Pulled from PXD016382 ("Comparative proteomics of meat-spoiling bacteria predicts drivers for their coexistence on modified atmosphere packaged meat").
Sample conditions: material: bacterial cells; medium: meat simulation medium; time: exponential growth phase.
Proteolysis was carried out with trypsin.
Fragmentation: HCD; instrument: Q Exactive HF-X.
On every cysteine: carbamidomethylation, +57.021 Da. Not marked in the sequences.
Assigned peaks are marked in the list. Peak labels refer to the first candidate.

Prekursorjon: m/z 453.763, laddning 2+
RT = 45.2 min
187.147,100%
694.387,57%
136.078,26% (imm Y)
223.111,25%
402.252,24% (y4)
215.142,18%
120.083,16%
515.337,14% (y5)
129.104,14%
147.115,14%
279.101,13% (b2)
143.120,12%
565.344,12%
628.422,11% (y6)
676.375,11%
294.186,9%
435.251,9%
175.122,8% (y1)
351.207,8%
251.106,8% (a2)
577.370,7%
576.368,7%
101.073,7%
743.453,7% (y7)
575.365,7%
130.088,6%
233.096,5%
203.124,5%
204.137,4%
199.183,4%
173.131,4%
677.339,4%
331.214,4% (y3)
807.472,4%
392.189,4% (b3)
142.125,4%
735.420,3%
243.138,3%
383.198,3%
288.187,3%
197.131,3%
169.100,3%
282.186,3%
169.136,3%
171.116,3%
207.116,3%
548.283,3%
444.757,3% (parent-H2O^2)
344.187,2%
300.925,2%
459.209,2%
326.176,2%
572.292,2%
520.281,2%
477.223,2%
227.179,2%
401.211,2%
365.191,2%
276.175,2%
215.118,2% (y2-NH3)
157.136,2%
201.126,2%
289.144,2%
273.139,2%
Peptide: YDLIAVGR
Estimated probability: 0.99
Mods: none
Elemental formula: C41H67N11O12
Theoretical neutral mass: 905.4971 Da
Intensity explained: 22%
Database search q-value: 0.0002
Source protein: 5-dehydro-2-deoxygluconokinase (iolC, A0A1D2KH85)
Neutral mass: 905.511 Da